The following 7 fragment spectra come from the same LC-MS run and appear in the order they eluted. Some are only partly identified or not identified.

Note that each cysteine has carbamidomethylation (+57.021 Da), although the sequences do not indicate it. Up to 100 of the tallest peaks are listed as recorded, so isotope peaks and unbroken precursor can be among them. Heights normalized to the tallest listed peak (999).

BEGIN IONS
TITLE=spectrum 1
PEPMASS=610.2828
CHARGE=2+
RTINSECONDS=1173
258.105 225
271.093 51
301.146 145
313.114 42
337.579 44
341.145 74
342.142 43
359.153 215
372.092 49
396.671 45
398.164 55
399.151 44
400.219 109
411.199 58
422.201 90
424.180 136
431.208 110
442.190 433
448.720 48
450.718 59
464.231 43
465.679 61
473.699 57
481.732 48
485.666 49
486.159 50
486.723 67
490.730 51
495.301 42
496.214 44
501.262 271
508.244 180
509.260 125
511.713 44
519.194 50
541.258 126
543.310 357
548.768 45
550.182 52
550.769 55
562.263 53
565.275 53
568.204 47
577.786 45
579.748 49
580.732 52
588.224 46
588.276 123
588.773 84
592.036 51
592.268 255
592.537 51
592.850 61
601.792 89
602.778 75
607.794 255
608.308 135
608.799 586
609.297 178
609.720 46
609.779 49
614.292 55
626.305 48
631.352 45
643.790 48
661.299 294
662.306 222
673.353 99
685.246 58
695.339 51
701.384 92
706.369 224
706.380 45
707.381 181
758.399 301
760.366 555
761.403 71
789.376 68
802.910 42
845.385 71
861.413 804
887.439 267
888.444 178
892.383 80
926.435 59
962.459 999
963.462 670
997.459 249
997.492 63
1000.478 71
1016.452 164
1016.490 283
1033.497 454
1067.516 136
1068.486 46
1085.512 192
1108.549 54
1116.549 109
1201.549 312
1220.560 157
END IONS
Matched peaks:
- y3, 301.146
- y4, 400.219
- y5, 501.262
- y6, 661.299
- y7, 760.366
- y8, 861.413
- y8^2+, 431.208
- y9, 962.459
- y9^2+, 481.732
- y10, 1033.497
- b3, 258.105
- b4, 359.153
- b10, 1016.452
- y8-H2O^2+, 422.201
- y10-NH3, 1016.490
- y10-H2O^2+, 508.244
- b4-H2O, 341.145
- b5-H2O, 442.190
- b6-H2O, 541.258
- y6 iso1, 662.306
- y9 iso1, 963.462
Candidate: DAATTVCTVN[Ammonia-loss]GK (0.70)

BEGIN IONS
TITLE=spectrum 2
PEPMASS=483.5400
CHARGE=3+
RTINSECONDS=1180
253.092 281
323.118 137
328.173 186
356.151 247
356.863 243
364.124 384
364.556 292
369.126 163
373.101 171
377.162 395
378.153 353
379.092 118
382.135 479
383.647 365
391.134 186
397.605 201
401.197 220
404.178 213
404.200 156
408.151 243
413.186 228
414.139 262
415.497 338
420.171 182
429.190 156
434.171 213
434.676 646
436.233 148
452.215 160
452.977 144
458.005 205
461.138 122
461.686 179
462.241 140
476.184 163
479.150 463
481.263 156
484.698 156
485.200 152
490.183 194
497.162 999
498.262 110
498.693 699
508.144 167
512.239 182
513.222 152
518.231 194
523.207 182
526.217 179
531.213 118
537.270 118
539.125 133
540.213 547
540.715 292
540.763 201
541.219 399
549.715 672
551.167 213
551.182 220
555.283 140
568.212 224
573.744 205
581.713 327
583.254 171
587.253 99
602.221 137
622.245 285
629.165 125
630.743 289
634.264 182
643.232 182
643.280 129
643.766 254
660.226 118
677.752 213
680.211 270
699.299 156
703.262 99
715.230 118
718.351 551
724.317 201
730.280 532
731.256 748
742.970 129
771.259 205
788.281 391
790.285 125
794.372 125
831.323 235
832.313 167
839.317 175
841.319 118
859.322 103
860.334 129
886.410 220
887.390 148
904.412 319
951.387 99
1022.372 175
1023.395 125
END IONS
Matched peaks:
- y5, 498.262
- y6, 555.283
- y7, 718.351
- y9, 904.412
- y12^2+, 643.280
- b5, 660.226
- b6, 731.256
- b8^2+, 476.184
- b9, 1022.372
- b11^2+, 630.743
- y6-H2O, 537.270
- y9-H2O, 886.410
- y10-H2O^2+, 512.239
- y12-H2O^2+, 634.264
- a6, 703.262
Candidate: YEDHDAYGAHTLG (0.90)
Calculated mass: 1447.6004 Da

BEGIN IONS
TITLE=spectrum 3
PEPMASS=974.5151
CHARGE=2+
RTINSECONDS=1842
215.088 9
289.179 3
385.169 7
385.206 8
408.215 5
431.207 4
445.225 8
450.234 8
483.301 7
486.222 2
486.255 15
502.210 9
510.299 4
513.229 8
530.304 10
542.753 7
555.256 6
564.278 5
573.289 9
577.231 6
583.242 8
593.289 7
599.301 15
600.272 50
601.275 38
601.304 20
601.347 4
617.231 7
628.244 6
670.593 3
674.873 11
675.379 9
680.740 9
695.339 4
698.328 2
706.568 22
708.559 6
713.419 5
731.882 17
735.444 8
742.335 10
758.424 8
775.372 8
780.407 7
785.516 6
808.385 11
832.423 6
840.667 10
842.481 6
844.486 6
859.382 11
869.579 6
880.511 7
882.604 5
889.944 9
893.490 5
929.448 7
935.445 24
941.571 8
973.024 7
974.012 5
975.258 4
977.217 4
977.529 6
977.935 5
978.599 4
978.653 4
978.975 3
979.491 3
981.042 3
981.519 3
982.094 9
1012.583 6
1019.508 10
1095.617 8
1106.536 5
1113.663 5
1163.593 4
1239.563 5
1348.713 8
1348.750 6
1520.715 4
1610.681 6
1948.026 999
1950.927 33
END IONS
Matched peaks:
- y5, 530.304
- y6, 601.347
- y9, 842.481
- y10, 941.571
- y11, 1012.583
- y15^2+, 731.882
- b5, 486.255
- b7, 698.328
- b11, 1106.536
- y12-H2O, 1095.617
- b12-H2O^2+, 573.289
- parent, 1948.026
Candidate: TGEVVDPHTAVGLAAAQGVR (0.45)

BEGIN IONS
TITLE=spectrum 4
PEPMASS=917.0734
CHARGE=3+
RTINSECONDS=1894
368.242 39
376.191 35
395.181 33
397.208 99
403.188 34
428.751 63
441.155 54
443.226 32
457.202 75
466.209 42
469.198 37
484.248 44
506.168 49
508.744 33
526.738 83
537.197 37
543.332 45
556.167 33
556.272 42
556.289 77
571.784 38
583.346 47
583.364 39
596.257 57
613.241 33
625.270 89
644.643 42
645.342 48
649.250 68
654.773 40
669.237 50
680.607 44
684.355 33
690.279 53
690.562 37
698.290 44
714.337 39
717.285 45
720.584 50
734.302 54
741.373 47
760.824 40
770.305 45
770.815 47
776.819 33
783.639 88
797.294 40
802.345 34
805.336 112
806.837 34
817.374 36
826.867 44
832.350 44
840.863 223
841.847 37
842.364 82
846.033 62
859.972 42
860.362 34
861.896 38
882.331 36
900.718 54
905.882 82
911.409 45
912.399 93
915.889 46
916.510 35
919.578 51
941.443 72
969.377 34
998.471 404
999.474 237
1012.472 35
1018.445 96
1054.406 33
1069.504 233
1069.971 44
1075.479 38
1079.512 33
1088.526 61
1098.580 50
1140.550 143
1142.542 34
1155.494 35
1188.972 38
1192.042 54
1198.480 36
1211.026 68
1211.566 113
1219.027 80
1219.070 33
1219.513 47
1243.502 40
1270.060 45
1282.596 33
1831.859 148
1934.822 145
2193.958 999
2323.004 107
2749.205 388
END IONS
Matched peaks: no ion series assigned
Candidate: unknown

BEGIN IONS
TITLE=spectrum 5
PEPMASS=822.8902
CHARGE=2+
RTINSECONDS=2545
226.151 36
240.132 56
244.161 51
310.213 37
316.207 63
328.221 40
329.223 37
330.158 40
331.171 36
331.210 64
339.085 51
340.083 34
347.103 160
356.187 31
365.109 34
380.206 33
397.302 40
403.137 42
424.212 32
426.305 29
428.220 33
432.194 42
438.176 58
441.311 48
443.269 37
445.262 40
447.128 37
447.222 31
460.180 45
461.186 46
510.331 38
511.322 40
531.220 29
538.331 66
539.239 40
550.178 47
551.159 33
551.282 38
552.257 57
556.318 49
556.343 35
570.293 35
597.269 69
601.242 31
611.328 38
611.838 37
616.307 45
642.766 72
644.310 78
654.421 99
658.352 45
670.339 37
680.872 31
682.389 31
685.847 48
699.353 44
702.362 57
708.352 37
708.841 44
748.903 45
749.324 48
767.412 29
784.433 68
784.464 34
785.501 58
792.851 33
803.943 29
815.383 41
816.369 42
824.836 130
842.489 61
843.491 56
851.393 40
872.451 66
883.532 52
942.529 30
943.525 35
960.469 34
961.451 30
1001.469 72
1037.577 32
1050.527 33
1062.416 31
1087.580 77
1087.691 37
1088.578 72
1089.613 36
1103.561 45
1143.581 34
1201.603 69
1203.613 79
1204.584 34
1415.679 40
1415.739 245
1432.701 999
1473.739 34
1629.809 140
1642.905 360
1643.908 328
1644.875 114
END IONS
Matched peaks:
- y7, 815.383
- y8, 1001.469
- b3, 347.103
- b4, 460.180
- b5, 531.220
- b6, 644.310
- a6, 616.307
Candidate: ACDLAIWDVERPAE (0.35)

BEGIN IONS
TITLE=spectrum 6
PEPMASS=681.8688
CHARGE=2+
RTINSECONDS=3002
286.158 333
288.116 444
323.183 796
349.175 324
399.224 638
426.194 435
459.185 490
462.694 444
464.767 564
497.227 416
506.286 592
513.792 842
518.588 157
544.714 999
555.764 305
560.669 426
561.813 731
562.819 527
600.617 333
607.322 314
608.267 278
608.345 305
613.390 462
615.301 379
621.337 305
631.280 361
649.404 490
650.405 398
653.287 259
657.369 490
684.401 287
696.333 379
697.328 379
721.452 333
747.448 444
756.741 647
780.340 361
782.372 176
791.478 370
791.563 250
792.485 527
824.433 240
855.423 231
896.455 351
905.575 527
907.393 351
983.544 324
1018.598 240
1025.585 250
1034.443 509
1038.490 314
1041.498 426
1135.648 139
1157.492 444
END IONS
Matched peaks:
- y5, 649.404
- y7, 791.478
- y9, 1018.598
- b3, 288.116
- b5, 459.185
- b8-H2O, 696.333
- b8-NH3, 697.328
- y5 iso1, 650.405
Candidate: TGEGNLAATLLFR (0.75)

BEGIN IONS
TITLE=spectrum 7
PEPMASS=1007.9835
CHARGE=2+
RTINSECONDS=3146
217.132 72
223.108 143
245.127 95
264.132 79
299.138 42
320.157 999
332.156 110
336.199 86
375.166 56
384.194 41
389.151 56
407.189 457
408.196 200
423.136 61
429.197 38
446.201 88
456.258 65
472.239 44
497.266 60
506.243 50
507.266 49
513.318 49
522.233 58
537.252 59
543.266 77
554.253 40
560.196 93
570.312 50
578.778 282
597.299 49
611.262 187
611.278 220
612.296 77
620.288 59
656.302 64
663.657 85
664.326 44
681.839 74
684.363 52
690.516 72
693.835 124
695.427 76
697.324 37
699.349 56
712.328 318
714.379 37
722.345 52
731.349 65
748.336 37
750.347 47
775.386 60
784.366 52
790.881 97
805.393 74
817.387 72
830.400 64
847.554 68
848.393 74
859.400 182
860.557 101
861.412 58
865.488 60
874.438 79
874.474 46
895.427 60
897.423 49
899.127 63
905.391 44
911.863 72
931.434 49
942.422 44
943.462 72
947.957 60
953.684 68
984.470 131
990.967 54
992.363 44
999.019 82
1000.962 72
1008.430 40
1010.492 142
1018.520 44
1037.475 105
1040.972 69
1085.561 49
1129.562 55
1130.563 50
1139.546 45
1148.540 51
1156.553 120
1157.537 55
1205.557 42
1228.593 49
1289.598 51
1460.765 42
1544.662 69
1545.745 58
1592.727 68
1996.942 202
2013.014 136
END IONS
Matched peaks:
- y2, 223.108
- y3, 320.157
- y4, 407.189
- y5, 554.253
- y6, 611.278
- y7, 712.328
- y8, 859.400
- b4, 384.194
- b6, 597.299
- b10, 984.470
- b12, 1156.553
- b9-H2O, 895.427
- b12-NH3, 1139.546
- y4 iso1, 408.196
Candidate: TPANVNTTNATAFTGFSPFG (0.99)
Calculated mass: 2013.9432 Da

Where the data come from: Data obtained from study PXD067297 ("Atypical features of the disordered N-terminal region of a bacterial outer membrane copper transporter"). Derived from Caulobacter vibrioides NA1000. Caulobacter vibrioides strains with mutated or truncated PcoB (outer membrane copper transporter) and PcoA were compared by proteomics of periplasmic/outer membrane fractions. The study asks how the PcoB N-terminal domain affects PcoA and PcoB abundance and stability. Recorded for this sample: strain: NA1000; medium: PYE. The protease used was trypsin. Which instrument? timsTOF Pro.